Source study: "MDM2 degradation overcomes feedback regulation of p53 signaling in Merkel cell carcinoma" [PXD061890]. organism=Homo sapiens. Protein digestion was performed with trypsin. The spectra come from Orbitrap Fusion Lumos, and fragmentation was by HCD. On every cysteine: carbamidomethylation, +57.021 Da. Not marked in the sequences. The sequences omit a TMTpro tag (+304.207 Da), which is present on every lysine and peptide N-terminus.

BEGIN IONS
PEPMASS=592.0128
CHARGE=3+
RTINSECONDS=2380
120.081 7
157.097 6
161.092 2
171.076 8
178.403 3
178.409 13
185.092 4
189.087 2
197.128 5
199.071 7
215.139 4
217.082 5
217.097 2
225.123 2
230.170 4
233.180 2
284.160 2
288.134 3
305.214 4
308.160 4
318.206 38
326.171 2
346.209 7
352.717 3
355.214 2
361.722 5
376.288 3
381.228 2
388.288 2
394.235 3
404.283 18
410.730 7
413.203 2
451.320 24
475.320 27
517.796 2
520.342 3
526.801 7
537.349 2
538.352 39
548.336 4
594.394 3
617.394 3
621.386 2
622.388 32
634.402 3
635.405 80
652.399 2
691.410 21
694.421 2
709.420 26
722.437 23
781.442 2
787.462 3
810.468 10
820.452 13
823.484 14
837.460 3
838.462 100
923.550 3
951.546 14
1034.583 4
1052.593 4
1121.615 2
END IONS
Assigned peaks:
ion	m/z
y1 +K	451.320
y2 +S	538.352
y3 +P	635.405
y3++	318.206
y4 +S	722.437
y4++	361.722
y5 +T	823.484
b1 +V	404.283
b2 +A	475.320
b3 +F	622.388
b4 +S	709.420
b5 +E	838.462
b6 +I	951.546
b7 +T	1052.593
y2-H2O	520.342
y3-H2O	617.394
y4-H2O++	352.717
b4-H2O	691.410
b5-H2O	820.452
b7-H2O	1034.583
b8-H2O	1121.615
a1	376.288
a3	594.394
a5	810.468
a6	923.550
int. SP-CO	157.097
int. TS-CO	161.092
int. TS-H2O	171.076
int. SP	185.092
int. TS	189.087
int. IT-H2O	197.128
int. SE-H2O	199.071
int. IT	215.139
int. SE	217.082
Imm-F	120.081
whole tag	305.214
Peptide: VAFSEITSPSK - very strong
Molecular formula: C68[13C]14H134N14[15N]4O24
Explained intensity: 86%
Source protein: Origin recognition complex subunit 1 (ORC1, Q13415)
Position in protein: 266-276
Neutral mass: 1773.017 Da